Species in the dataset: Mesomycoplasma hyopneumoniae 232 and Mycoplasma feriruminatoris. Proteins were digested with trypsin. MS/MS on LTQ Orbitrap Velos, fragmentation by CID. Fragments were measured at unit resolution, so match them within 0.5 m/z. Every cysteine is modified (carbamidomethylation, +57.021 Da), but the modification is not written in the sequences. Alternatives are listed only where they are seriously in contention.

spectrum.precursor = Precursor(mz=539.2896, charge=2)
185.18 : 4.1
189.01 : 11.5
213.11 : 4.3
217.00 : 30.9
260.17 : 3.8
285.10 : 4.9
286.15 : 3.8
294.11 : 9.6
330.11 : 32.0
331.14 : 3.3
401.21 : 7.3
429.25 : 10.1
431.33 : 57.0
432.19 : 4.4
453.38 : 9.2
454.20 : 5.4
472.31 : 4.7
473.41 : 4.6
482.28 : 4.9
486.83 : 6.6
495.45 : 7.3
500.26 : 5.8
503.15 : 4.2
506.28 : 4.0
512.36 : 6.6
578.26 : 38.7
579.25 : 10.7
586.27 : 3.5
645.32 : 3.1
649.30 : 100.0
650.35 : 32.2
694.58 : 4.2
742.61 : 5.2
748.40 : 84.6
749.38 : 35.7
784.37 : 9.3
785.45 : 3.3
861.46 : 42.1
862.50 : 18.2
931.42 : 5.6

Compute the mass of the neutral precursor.
First m/z − 1.00728, then × 2: 1076.565 Da.

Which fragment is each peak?
649.30 -> y5+; 748.40 -> y6+; 431.33 -> y3+ or y7++; 861.46 -> y7+; 578.26 -> y4+; 749.38 -> y6+ iso1; 650.35 -> y5+ iso1; 330.11 -> b3+; 217.00 -> b2+; 862.50 -> y7+ iso1; 189.01 -> a2+; 579.25 -> y4+ iso1; 429.25 -> b4+; 294.11 -> y2+; 784.37 -> b7+; 401.21 -> a4+; 500.26 -> b5+; 931.42 -> b8+; 482.28 -> b5-H2O+; 472.31 -> a5+; 785.45 -> b7+ iso1

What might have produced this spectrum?
1. SEIVAFHFK - almost certain, 99%

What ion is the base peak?
What appears at m/z 649.30 is y5+, namely the last 5 residues (AFHFK), charge 1+.

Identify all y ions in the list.
y2, y4, y5, y6 and y7.

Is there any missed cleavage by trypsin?
No, none.